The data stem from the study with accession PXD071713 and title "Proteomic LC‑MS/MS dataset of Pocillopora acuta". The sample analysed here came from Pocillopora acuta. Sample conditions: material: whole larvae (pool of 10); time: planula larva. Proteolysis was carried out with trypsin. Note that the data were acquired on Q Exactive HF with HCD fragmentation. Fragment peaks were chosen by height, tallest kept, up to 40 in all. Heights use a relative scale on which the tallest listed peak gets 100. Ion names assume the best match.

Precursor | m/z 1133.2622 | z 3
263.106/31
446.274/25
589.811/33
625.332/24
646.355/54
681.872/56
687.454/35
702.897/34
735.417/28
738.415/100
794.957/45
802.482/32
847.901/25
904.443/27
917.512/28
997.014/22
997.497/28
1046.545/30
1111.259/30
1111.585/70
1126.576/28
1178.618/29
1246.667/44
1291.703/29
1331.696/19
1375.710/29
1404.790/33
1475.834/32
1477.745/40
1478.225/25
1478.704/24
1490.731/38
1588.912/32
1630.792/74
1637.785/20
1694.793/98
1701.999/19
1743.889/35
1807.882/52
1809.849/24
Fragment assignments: y4 = 446.274, y6 +KL = 687.454, y7 +D = 802.482, y8 +D = 917.512, y9 +E = 1046.545, y11 +LS = 1246.667, y12 +E = 1375.710, y13 +D = 1490.731, y14 +M(ox) = 1637.785, y15 +G = 1694.793, y15++ = 847.901, y16 +L = 1807.882, y16++ = 904.443, b6 = 735.417, b10 = 1178.618, b10++ = 589.811, b11 +I = 1291.703, b11++ = 646.355, b12 +I = 1404.790, b12++ = 702.897, b13 +A = 1475.834, b13++ = 738.415, b14 +I = 1588.912, b14++ = 794.957, b15 +L = 1701.999, y15-CH4SO = 1630.792, y16-CH4SO = 1743.889, precursor-CH4SO+++ = 1111.259, precursor-CH4SO+++ M+1 = 1111.585
Match: ILQDHKSLQDIIAILGM(ox)DELSEDDKLTVAR picked at isotope +2 (confidence 0.99)
Formula: C146H247N39O51S; Calculated monoisotopic mass: 3394.7654 Da; Share of listed intensity explained: 78%; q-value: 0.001; Order taken from the database: I1-K6, S7-D10, L20-S21, K25-L26, T27-R30